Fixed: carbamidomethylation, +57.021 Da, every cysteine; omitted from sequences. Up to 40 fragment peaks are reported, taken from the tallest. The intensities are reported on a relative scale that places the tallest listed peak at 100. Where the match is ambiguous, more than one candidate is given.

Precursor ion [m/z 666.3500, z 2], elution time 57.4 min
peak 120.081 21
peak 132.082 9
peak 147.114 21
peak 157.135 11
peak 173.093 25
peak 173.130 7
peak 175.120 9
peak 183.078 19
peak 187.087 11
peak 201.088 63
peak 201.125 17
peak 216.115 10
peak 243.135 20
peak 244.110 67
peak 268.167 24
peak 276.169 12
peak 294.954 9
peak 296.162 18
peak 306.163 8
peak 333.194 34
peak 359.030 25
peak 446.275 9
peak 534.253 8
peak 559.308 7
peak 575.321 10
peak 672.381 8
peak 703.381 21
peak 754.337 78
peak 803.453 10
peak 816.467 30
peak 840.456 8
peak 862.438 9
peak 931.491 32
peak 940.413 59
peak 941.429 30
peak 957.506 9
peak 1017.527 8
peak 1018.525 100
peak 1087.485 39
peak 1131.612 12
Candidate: EAISDLQQ[+0.9840]LWK
Estimated probability: 0.95
Other contenders: none
Modified residues: deamidation on Q8
Elemental formula: C60H94N14O20
Mass error: +6.4 ppm
Intensity explained: 47%
Bonds covered: 9 of 10
Taxon: Homo sapiens
Stretches of unproven order: E1-A2
Peak labels: 1018.525 [y8], 201.088 [b2], 333.194 [y2], 931.491 [y7], 816.467 [y6], 173.093 [a2], 703.381 [y5], 147.114 [y1], 243.135 [int(Q[+0.9840]L)], 183.078 [b2-H2O], 296.162 [b3-H2O], 201.125 [int(IS)], 1131.612 [y9], 575.321 [y4], 446.275 [y3], 173.130 [int(IS-CO)]

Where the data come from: Sample from Homo sapiens. The protein sample was treated with trypsin for digestion. Fragmentation used: HCD.